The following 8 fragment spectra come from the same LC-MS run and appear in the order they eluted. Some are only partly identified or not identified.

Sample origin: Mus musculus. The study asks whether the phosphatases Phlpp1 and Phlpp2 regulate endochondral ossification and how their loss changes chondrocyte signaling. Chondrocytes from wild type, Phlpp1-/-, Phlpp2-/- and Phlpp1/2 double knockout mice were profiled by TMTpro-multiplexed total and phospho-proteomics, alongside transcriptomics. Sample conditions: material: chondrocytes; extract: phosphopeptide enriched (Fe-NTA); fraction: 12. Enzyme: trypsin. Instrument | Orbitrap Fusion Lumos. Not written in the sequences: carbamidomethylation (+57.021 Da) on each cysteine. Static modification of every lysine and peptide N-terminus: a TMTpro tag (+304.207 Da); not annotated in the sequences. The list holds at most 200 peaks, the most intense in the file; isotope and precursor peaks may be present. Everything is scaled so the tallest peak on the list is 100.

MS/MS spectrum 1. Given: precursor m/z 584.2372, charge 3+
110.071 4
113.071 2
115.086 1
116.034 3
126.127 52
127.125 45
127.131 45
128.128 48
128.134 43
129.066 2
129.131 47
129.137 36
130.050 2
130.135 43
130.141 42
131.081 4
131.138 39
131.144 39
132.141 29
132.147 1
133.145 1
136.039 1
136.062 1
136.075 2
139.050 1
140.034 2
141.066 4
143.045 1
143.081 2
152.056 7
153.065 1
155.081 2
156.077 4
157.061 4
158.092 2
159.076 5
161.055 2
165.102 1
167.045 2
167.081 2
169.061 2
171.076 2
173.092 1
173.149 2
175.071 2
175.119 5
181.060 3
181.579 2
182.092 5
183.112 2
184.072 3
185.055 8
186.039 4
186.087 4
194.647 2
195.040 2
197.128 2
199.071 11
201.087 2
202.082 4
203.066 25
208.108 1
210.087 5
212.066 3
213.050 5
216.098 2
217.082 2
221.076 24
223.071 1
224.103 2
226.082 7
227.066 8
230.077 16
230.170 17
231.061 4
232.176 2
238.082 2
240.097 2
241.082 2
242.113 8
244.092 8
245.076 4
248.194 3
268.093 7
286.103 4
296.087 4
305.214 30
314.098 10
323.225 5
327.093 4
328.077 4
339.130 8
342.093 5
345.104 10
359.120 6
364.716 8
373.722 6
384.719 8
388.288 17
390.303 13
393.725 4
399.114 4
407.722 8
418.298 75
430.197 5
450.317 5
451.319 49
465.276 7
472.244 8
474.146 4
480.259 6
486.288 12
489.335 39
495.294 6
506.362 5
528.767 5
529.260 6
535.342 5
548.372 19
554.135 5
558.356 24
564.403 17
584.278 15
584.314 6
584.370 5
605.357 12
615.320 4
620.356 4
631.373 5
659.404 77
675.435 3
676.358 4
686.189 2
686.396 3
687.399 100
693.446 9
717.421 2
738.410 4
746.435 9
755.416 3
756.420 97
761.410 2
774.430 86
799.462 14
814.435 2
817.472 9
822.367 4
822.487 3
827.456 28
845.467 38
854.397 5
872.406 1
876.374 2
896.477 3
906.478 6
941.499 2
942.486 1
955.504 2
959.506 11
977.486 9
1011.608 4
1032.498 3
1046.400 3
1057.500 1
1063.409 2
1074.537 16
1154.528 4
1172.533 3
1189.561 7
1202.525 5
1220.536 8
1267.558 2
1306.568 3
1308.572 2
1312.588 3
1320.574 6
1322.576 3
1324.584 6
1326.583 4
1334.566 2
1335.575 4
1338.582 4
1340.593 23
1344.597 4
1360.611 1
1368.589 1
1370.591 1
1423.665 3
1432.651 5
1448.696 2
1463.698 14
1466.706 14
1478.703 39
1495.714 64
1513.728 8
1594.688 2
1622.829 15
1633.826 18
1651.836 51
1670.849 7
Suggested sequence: LAS[+79.9663]ESANDDNEDS (strong) / LASES[+79.9663]ANDDNEDS (very weak)
Too few site-determining ions to place the modification firmly.
PTMs: phosphorylation on S3
Error: -0.3 ppm
Intensity explained: 47%
Bonds covered: 6 of 12
What each peak is (best match): 126.127 = tag reporter | 127.125 = tag reporter | 127.131 = tag reporter | 128.128 = tag reporter | 128.134 = tag reporter | 129.131 = tag reporter | 129.137 = tag reporter | 130.135 = tag reporter | 130.141 = tag reporter | 131.138 = tag reporter | 131.144 = tag reporter | 132.141 = tag reporter | 132.147 = tag reporter | 133.145 = tag reporter | 203.066 = y2-H2O | 221.076 = y2 | 305.214 = cleaved tag | 345.104 = NDD internal | 359.120 = DNE internal | 390.303 = a1 | 418.298 = b1 | 474.146 = DDNE internal | 489.335 = b2 | 558.356 = b3-H3PO4 | 687.399 = b4-H3PO4 | 774.430 = b5-H3PO4 | 845.467 = b6-H3PO4 | 854.397 = b5-H2O | 872.406 = b5 | 959.506 = b7-H3PO4 | 1057.500 = b7 | 1074.537 = b8-H3PO4 | 1172.533 = b8 | 1189.561 = b9-H3PO4 | 1432.651 = b11-H3PO4

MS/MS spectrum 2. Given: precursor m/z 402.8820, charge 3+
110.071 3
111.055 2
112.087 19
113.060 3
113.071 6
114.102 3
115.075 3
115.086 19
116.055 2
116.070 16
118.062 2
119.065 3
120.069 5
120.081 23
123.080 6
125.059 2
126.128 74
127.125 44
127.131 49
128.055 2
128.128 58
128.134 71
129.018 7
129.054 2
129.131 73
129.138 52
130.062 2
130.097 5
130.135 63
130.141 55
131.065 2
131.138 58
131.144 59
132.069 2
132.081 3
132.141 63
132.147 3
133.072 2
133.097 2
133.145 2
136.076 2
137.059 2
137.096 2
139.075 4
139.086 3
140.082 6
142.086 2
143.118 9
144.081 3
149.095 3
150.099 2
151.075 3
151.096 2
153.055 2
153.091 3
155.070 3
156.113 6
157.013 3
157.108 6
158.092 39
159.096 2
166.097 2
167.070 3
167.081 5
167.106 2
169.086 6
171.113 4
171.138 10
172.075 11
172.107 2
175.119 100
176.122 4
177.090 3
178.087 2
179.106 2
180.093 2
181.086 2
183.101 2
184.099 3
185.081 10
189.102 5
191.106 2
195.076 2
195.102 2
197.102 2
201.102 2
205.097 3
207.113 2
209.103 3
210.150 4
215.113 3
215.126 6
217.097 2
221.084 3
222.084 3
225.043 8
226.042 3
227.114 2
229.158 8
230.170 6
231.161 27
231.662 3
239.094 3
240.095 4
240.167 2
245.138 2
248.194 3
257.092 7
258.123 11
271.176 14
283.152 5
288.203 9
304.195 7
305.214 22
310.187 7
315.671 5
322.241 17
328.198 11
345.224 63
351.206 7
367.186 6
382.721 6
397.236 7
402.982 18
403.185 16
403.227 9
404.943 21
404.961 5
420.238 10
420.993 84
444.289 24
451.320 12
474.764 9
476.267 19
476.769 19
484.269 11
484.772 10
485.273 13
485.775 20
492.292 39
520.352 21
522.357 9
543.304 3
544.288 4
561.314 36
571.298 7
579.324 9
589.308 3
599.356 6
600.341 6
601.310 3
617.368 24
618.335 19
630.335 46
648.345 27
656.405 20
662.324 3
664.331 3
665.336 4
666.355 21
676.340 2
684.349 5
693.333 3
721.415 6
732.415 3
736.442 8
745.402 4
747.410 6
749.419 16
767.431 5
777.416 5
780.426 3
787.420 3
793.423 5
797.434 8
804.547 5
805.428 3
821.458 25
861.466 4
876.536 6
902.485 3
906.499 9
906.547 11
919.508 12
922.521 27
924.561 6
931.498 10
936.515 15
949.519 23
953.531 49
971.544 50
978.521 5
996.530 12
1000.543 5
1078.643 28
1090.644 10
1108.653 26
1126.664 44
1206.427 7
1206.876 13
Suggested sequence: RS[+79.9663]SFGLR (strong) / RSS[+79.9663]FGLR (very weak)
Too few site-determining ions to place the modification firmly.
PTMs: phosphorylation on S2
Error: -0.1 ppm
Intensity explained: 48%
Bonds covered: 6 of 6
What each peak is (best match): 112.087 = immonium R-NH3 | 120.081 = immonium F | 126.128 = tag reporter | 127.125 = tag reporter | 127.131 = tag reporter | 128.128 = tag reporter | 128.134 = tag reporter | 129.131 = tag reporter | 129.138 = tag reporter | 130.135 = tag reporter | 130.141 = tag reporter | 131.138 = tag reporter | 131.144 = tag reporter | 132.141 = tag reporter | 132.147 = tag reporter | 133.145 = tag reporter | 157.108 = y1-H2O | 158.092 = y1-NH3 | 159.096 = y1-NH3+i | 175.119 = y1 | 176.122 = y1+i | 231.161 = b1(2+) | 231.662 = b1(2+)+i | 271.176 = y2-NH3 | 288.203 = y2 | 305.214 = cleaved tag | 328.198 = y3-NH3 | 345.224 = y3 | 382.721 = b4-H3PO4(2+) | 492.292 = y4 | 561.314 = y5-H2O | 579.324 = y5 | 617.368 = b3-H3PO4 | 648.345 = y6-H3PO4 | 821.458 = b5-H3PO4

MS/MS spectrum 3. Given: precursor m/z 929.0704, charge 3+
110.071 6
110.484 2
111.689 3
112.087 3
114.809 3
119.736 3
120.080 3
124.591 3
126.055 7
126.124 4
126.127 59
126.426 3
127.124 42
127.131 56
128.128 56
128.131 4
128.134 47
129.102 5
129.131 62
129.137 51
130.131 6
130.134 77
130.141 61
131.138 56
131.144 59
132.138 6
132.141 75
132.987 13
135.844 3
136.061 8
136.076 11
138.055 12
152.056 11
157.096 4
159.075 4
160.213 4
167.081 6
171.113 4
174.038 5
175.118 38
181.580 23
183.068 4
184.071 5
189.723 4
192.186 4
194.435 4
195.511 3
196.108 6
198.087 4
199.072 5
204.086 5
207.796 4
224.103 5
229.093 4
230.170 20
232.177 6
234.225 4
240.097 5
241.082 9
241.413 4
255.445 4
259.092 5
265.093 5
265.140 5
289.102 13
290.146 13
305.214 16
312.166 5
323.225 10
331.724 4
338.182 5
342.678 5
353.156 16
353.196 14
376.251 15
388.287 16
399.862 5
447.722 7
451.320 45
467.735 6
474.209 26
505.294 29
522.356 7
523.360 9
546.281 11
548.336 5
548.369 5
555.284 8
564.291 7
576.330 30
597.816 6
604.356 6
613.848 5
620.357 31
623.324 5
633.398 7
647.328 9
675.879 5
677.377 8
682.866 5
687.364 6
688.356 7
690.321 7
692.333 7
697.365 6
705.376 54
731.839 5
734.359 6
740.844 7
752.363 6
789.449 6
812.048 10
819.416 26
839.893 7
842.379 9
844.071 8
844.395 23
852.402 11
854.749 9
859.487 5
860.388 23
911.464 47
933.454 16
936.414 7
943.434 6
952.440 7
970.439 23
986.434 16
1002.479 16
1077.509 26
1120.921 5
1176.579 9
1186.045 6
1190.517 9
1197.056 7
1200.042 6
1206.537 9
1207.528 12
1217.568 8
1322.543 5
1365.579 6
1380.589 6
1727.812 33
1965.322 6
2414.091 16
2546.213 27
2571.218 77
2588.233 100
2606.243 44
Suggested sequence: ERDHS[+79.9663]PTPSVFNS[+79.9663]DEERYR (strong)
PTMs: phosphorylation on S5 and phosphorylation on S13
Error: +1.0 ppm
Intensity explained: 42%
Bonds covered: 5 of 18
What each peak is: 110.071 = immonium H | 112.087 = immonium R-NH3 | 120.080 = immonium F | 126.124 = tag reporter | 126.127 = tag reporter | 127.124 = tag reporter | 127.131 = tag reporter | 128.128 = tag reporter | 128.131 = tag reporter | 128.134 = tag reporter | 129.131 = tag reporter | 129.137 = tag reporter | 130.131 = tag reporter | 130.134 = tag reporter | 130.141 = tag reporter | 131.138 = tag reporter | 131.144 = tag reporter | 132.138 = tag reporter | 132.141 = tag reporter | 136.076 = immonium Y | 175.118 = y1 | 305.214 = cleaved tag | 312.166 = y4(2+) | 338.182 = y2 | 353.196 = b3(2+) | 555.284 = b7-H3PO4(2+) | 623.324 = y4 | 647.328 = b9-H3PO4(2+) | 688.356 = b3-NH3 | 734.359 = y5-H2O | 740.844 = y12-H3PO4(2+) | 752.363 = y5 | 839.893 = y14-H3PO4(2+) | 911.464 = b5-H3PO4 | 936.414 = y7-H3PO4 | 1190.517 = b7-NH3

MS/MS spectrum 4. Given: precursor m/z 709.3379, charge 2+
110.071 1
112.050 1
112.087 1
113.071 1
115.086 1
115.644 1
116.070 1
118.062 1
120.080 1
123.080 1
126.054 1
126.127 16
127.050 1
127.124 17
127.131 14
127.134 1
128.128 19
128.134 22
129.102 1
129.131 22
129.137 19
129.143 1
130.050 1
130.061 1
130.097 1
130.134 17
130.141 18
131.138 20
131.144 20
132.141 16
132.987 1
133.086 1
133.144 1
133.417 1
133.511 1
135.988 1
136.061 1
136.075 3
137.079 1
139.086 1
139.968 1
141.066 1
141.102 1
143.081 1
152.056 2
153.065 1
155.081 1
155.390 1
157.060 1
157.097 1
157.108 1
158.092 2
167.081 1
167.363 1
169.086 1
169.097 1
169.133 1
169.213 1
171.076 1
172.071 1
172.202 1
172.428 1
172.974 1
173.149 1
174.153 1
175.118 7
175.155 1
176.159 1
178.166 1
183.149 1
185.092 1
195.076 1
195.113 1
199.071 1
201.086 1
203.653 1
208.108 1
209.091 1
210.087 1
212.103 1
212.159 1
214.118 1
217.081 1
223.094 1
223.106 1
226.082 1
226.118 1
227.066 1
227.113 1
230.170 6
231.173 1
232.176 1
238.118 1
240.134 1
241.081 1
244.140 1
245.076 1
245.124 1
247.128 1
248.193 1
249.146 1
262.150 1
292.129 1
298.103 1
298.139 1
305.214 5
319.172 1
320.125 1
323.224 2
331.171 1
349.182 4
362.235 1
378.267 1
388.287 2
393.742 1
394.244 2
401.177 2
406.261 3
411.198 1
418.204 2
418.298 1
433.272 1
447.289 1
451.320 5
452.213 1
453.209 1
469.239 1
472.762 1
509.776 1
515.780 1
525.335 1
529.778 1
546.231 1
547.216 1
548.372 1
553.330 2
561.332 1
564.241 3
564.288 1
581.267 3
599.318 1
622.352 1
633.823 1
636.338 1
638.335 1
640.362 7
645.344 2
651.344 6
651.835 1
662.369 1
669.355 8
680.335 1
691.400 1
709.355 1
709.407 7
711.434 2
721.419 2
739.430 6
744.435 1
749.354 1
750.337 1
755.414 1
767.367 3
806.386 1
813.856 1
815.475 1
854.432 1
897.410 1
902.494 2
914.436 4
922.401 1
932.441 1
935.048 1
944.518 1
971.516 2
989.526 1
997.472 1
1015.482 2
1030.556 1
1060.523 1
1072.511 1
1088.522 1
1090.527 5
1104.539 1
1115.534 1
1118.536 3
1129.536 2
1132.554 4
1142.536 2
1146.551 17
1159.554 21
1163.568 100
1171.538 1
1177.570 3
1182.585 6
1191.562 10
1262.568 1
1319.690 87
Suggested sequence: TFSVYS[+79.9663]SSR (strong)
PTMs: phosphorylation on S6
Error: +0.1 ppm
Intensity explained: 43%
Bonds covered: 8 of 8
What each peak is: 112.087 = immonium R-NH3 | 120.080 = immonium F | 126.127 = tag reporter | 127.124 = tag reporter | 127.131 = tag reporter | 127.134 = tag reporter | 128.128 = tag reporter | 128.134 = tag reporter | 129.131 = tag reporter | 129.137 = tag reporter | 129.143 = tag reporter | 130.134 = tag reporter | 130.141 = tag reporter | 131.138 = tag reporter | 131.144 = tag reporter | 132.141 = tag reporter | 133.144 = tag reporter | 136.075 = immonium Y | 137.079 = immonium Y+i | 157.108 = y1-H2O | 158.092 = y1-NH3 | 175.118 = y1 | 244.140 = y2-H2O | 245.124 = y2-NH3 | 262.150 = y2 | 305.214 = cleaved tag | 331.171 = y3-H2O | 349.182 = y3 | 378.267 = a1 | 406.261 = b1 | 418.204 = y4-H3PO4 | 525.335 = a2 | 553.330 = b2 | 581.267 = y5-H3PO4 | 622.352 = b3-H2O | 640.362 = b3 | 680.335 = y6-H3PO4 | 711.434 = a4 | 721.419 = b4-H2O | 739.430 = b4 | 767.367 = y7-H3PO4 | 902.494 = b5 | 914.436 = y8-H3PO4 | 971.516 = b6-H3PO4

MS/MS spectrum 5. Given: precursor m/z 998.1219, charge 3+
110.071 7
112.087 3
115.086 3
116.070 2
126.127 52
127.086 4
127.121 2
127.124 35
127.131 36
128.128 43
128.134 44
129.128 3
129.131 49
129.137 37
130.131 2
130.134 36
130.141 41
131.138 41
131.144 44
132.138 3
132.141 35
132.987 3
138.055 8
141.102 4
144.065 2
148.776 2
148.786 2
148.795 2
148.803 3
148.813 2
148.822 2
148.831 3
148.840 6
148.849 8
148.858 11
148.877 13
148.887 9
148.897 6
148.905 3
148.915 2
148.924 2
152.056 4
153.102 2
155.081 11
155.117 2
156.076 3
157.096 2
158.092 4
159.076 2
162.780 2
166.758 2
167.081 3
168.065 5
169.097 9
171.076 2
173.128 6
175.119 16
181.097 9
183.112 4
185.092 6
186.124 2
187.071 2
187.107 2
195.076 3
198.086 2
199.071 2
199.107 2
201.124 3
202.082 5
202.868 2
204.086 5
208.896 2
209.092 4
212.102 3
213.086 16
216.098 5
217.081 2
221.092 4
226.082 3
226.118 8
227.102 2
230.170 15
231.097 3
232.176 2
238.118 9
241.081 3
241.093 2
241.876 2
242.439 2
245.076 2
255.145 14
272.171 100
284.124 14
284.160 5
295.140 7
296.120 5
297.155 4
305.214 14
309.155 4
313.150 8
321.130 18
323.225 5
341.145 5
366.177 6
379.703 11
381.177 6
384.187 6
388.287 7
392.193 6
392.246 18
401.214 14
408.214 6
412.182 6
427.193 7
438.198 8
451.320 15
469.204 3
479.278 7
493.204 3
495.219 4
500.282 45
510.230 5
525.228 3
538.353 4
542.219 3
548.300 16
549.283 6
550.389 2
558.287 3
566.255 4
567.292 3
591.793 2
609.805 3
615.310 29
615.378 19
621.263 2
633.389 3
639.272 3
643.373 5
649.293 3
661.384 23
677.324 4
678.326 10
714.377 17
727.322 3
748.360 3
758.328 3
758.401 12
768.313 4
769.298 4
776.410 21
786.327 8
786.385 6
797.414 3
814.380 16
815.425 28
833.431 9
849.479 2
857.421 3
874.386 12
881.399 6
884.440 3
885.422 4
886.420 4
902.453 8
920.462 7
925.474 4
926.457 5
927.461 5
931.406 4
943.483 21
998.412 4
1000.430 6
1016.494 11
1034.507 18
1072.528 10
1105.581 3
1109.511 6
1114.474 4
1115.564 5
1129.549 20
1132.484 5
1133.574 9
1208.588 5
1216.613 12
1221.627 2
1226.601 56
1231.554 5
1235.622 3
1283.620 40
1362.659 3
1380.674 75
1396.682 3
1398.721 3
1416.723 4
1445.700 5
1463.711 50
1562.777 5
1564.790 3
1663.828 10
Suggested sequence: SSS[+79.9663]IDGSNVTVT[+79.9663]PGPGEQTVDVEPR (strong)
PTMs: phosphorylation on S3 and phosphorylation on T12
Error: +0.1 ppm
Intensity explained: 69%
Bonds covered: 19 of 24
What each peak is: 112.087 = immonium R-NH3 | 126.127 = tag reporter | 127.086 = PG-CO internal | 127.121 = tag reporter | 127.124 = tag reporter | 127.131 = tag reporter | 128.128 = tag reporter | 128.134 = tag reporter | 129.128 = tag reporter | 129.131 = tag reporter | 129.137 = tag reporter | 130.131 = tag reporter | 130.134 = tag reporter | 130.141 = tag reporter | 131.138 = tag reporter | 131.144 = tag reporter | 132.138 = tag reporter | 132.141 = tag reporter | 155.081 = PG internal | 158.092 = y1-NH3 | 159.076 = GE-CO internal | 173.128 = VT-CO internal | 175.119 = y1 | 183.112 = VT-H2O internal | 187.071 = GE internal | 199.107 = EP-CO internal | 201.124 = VT internal | 202.082 = SN internal | 209.092 = EP-H2O internal | 212.102 = GPG internal | 227.102 = EP internal | 255.145 = y2-NH3 | 272.171 = y2 | 284.124 = PGE internal | 305.214 = cleaved tag | 309.155 = PGPG internal | 341.145 = GPGE internal | 384.187 = y3-NH3 | 392.246 = b1 | 401.214 = y3 | 408.214 = y7(2+) | 412.182 = PGEQ internal | 438.198 = PGPGE internal | 479.278 = b2 | 500.282 = y4 | 548.300 = b3-H3PO4 | 566.255 = PGPGEQ internal | 615.310 = y5 | 661.384 = b4-H3PO4 | 714.377 = y6 | 776.410 = b5-H3PO4 | 797.414 = y7-H2O | 815.425 = y7 | 833.431 = b6-H3PO4 | 874.386 = b5 | 881.399 = y16(2+) | 920.462 = b7-H3PO4 | 925.474 = y8-H2O | 926.457 = y8-NH3 | 927.461 = y8-NH3+i | 931.406 = b6 | 943.483 = y8 | 1000.430 = b7-H2O | 1034.507 = b8-H3PO4 | 1072.528 = y9 | 1114.474 = b8-H2O | 1129.549 = y10 | 1132.484 = b8 | 1133.574 = b9-H3PO4 | 1208.588 = y11-H2O | 1226.601 = y11 | 1231.554 = b9 | 1283.620 = y12 | 1362.659 = y13-H2O | 1380.674 = y13 | 1463.711 = y14-H3PO4 | 1562.777 = y15-H3PO4 | 1663.828 = y16-H3PO4

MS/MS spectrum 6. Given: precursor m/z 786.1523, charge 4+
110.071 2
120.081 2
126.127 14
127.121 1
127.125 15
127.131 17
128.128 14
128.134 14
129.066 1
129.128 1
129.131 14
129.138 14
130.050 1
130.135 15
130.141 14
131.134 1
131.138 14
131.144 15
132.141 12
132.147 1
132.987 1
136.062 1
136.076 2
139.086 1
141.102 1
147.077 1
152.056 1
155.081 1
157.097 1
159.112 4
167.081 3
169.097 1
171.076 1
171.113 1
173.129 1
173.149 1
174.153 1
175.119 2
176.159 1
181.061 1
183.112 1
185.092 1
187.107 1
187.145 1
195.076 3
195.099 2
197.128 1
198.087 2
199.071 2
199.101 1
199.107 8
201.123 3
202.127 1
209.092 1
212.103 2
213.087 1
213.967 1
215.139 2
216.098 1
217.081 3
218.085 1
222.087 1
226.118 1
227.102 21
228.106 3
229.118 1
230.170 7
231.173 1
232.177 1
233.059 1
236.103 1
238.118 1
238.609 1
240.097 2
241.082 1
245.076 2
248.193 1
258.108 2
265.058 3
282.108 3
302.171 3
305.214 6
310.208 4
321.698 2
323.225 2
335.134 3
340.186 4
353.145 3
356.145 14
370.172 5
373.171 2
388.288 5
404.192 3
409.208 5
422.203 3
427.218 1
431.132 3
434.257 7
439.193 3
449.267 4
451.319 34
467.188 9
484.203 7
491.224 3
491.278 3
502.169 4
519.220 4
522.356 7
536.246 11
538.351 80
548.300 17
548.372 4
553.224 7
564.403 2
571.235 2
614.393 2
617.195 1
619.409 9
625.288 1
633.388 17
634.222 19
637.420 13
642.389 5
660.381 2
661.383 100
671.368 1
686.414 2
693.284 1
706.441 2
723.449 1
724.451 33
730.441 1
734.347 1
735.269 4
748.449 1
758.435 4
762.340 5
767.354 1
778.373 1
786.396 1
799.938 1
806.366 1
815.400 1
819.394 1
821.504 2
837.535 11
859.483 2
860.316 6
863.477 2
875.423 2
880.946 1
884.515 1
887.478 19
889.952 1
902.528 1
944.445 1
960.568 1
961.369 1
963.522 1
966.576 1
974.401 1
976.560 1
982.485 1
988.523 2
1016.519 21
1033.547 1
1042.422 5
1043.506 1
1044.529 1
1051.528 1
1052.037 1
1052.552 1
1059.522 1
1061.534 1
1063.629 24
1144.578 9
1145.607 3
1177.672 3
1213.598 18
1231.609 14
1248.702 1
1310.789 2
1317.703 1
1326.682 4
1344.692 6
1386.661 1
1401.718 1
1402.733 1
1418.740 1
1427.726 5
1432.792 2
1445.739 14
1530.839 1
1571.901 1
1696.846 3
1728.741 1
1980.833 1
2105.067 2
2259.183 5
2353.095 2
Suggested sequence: EGGLPEEQSLTPS[+79.9663]PSANPEISVSK (strong)
PTMs: phosphorylation on S13
Error: +0.8 ppm
Intensity explained: 78%
Bonds covered: 21 of 23
What each peak is: 126.127 = tag reporter | 127.121 = tag reporter | 127.125 = tag reporter | 127.131 = tag reporter | 128.128 = tag reporter | 128.134 = tag reporter | 129.128 = tag reporter | 129.131 = tag reporter | 129.138 = tag reporter | 130.135 = tag reporter | 130.141 = tag reporter | 131.134 = tag reporter | 131.138 = tag reporter | 131.144 = tag reporter | 132.141 = tag reporter | 132.147 = tag reporter | 157.097 = PS-CO internal | 159.112 = SV-CO internal | 167.081 = PS-H2O internal | 169.097 = SV-H2O internal | 171.113 = GL internal | 173.129 = SL-CO internal | 183.112 = SL-H2O internal | 185.092 = PS internal | 187.107 = SV internal | 187.145 = LT-CO internal | 197.128 = LT-H2O internal | 198.087 = QS-H2O internal | 199.107 = TP internal | 201.123 = SL internal | 202.127 = SL internal+i | 209.092 = PE-H2O internal | 212.103 = NP internal | 215.139 = LT internal | 216.098 = QS internal | 227.102 = PE internal | 228.106 = PE internal+i | 240.097 = EQ-H2O internal | 258.108 = EQ internal | 265.058 = PS[+79.9663] internal | 302.171 = SLT internal | 305.214 = cleaved tag | 310.208 = y3-H2O(2+) | 340.186 = LPE internal | 356.145 = PEE internal | 370.172 = PSAN internal | 427.218 = PEIS internal | 434.257 = b1 | 451.319 = y1 | 484.203 = PEEQ internal | 491.278 = b2 | 538.351 = y2 | 548.300 = b3 | 571.235 = PEEQS internal | 619.409 = y3-H2O | 633.388 = a4 | 634.222 = PS[+79.9663]PSAN internal | 637.420 = y3 | 661.383 = b4 | 706.441 = y4-H2O | 724.451 = y4 | 730.441 = a5 | 758.435 = b5 | 799.938 = y13-H3PO4(2+) | 837.535 = y5 | 859.483 = a6 | 887.478 = b6 | 966.576 = y6 | 988.523 = a7 | 1016.519 = b7 | 1063.629 = y7 | 1144.578 = b8 | 1177.672 = y8 | 1213.598 = b9-H2O | 1231.609 = b9 | 1248.702 = y9 | 1326.682 = b10-H2O | 1344.692 = b10 | 1427.726 = b11-H2O | 1432.792 = y11 | 1445.739 = b11 | 1696.846 = y13

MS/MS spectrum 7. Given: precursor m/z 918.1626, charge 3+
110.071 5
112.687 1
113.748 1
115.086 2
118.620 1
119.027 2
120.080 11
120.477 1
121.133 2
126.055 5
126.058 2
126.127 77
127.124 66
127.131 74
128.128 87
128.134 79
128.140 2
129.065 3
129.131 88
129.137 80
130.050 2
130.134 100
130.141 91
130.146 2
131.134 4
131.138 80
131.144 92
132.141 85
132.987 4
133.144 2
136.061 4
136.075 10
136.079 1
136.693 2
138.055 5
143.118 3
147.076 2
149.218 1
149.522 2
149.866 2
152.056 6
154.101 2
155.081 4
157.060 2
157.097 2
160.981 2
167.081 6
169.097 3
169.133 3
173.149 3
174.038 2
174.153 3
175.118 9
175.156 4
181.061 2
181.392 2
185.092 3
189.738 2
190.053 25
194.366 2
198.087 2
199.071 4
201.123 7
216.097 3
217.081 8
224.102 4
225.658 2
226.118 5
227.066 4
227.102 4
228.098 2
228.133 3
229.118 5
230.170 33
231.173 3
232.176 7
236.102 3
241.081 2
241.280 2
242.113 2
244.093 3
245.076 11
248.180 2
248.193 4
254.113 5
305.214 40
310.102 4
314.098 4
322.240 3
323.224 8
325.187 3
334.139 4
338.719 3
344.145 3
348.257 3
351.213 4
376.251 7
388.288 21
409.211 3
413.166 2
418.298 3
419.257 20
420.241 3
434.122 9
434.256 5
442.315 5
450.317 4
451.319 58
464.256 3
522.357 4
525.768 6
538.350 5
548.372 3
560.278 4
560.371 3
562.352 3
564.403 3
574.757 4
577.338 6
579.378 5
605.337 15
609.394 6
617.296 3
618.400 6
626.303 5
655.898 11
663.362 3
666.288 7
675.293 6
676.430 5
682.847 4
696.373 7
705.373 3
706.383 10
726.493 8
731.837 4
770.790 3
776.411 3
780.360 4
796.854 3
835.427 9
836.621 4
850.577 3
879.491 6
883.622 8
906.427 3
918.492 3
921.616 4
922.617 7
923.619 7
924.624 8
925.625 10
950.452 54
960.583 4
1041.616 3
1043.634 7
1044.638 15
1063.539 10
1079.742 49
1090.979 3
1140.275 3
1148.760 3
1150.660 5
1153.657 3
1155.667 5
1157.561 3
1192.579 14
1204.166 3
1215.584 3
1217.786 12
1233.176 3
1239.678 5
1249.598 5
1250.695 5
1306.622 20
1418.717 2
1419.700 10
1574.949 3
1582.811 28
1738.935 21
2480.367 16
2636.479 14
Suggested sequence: NWTEDIEGGISS[+79.9663]PVKK (strong)
PTMs: phosphorylation on S12
Error: -0.2 ppm
Intensity explained: 65%
Bonds covered: 13 of 15
What each peak is: 126.127 = tag reporter | 127.124 = tag reporter | 127.131 = tag reporter | 128.128 = tag reporter | 128.134 = tag reporter | 128.140 = tag reporter | 129.131 = tag reporter | 129.137 = tag reporter | 130.134 = tag reporter | 130.141 = tag reporter | 130.146 = tag reporter | 131.134 = tag reporter | 131.138 = tag reporter | 131.144 = tag reporter | 132.141 = tag reporter | 133.144 = tag reporter | 228.133 = GGI internal | 244.093 = EGG internal | 305.214 = cleaved tag | 419.257 = b1 | 442.315 = y2(2+) | 451.319 = y1 | 577.338 = a2 | 605.337 = b2 | 618.400 = y6-H3PO4(2+) | 706.383 = b3 | 835.427 = b4 | 883.622 = y2 | 950.452 = b5 | 1063.539 = b6 | 1079.742 = y4 | 1148.760 = y5-H3PO4 | 1192.579 = b7 | 1249.598 = b8 | 1306.622 = b9 | 1419.700 = b10

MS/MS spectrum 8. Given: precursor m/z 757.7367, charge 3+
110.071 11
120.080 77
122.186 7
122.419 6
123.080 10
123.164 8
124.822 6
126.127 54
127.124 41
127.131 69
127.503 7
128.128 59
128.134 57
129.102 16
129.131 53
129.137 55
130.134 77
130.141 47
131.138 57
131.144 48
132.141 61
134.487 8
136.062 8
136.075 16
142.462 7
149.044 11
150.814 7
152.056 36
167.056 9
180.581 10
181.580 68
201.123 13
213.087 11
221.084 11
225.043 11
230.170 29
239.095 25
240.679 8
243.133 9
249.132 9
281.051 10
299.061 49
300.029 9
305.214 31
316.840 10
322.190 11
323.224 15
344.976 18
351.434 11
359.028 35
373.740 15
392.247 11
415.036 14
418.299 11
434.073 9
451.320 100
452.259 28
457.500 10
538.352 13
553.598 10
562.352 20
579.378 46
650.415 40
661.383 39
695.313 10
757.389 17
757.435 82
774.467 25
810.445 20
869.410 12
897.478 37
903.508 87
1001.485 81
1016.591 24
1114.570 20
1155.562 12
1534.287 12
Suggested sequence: SLS[+79.9663]SLELFLSCAQK (weak) / SLSS[+79.9663]LELFLSCAQK (weak)
Too few site-determining ions to place the modification firmly.
What each peak is (best match): 120.080 = immonium F | 126.127 = tag reporter | 127.124 = tag reporter | 127.131 = tag reporter | 128.128 = tag reporter | 128.134 = tag reporter | 129.131 = tag reporter | 129.137 = tag reporter | 130.134 = tag reporter | 130.141 = tag reporter | 131.138 = tag reporter | 131.144 = tag reporter | 132.141 = tag reporter | 201.123 = SL internal | 243.133 = LE internal | 305.214 = cleaved tag | 392.247 = b1 | 451.320 = y1 | 562.352 = y2-NH3 | 579.378 = y2 | 650.415 = y3 | 661.383 = b4-H3PO4 | 774.467 = b5-H3PO4 | 810.445 = y4 | 897.478 = y5 | 903.508 = b6-H3PO4 | 1001.485 = b6 | 1016.591 = b7-H3PO4 | 1114.570 = b7